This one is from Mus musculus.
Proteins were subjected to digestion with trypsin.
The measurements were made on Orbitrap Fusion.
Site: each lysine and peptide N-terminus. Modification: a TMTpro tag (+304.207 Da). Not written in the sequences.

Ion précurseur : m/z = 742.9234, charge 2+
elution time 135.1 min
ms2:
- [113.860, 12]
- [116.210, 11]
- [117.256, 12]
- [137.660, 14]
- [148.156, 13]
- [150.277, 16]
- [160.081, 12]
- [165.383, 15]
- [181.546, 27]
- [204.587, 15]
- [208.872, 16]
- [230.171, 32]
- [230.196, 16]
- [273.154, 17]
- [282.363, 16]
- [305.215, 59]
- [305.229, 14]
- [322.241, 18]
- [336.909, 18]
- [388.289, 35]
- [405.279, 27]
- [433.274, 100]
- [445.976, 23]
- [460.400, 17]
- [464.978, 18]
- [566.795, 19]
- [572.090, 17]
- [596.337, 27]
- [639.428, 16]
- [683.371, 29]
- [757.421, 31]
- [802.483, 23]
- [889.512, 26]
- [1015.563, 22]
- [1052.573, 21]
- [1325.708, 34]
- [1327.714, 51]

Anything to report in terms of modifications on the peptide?
No, none.

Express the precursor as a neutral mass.
The value is 1483.832 Da, the product of (m/z − 1.00728) and 2.

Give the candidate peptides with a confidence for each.
QYSGKFF, highly likely

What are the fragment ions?
b1	433.274
whole tag	305.215
b3	683.371
a1	405.279
b2	596.337
y5	889.512
y4	802.483
y6	1052.573